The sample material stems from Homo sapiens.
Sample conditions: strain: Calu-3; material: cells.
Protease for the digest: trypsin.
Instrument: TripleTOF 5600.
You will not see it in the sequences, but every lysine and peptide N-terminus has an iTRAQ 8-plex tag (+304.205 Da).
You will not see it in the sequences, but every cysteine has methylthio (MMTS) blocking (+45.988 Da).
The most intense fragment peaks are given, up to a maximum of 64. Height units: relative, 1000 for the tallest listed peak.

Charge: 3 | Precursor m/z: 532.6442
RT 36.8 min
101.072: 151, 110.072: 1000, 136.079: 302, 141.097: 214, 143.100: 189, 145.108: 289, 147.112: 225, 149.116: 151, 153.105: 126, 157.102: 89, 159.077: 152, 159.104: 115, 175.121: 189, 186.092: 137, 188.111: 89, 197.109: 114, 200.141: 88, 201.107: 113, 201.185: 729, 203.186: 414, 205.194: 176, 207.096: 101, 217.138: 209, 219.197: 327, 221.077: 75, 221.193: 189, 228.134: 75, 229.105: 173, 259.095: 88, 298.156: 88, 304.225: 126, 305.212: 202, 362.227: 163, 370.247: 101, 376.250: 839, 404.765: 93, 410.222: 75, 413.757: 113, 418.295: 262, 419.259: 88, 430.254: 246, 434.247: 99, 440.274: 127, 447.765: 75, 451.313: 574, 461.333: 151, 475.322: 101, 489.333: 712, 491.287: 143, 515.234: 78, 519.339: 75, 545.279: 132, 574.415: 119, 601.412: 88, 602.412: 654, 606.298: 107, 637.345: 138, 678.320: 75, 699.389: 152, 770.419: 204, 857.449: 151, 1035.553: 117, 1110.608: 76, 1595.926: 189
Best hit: ALIHSACVK (99%)
PTMs: only the fixed ones; Formula: C56[13C]14H122N18[15N]2O17S2; Calculated mass: 1594.9149 Da; Intensity explained: 41%; Bond coverage: 7 of 8; Protein match: Quinone oxidoreductase (CRYZ, Q08257); Location: 139-147; Neutral mass: 1594.911 Da; Order taken from the database: C7-V8
Peaks accounted for: 451.313 -> y1 +K, 699.389 -> y3 +CV, 770.419 -> y4 +A, 857.449 -> y5 +S, 376.250 -> b1 +A, 489.333 -> b2 +L, 602.412 -> b3 +I, 370.247 -> b4^2 +H, 413.757 -> b5^2 +S, 440.274 -> b6-H2O^2, 461.333 -> a2, 574.415 -> a3, 1595.926 -> precursor, 110.072 -> immonium H, 305.212 -> whole tag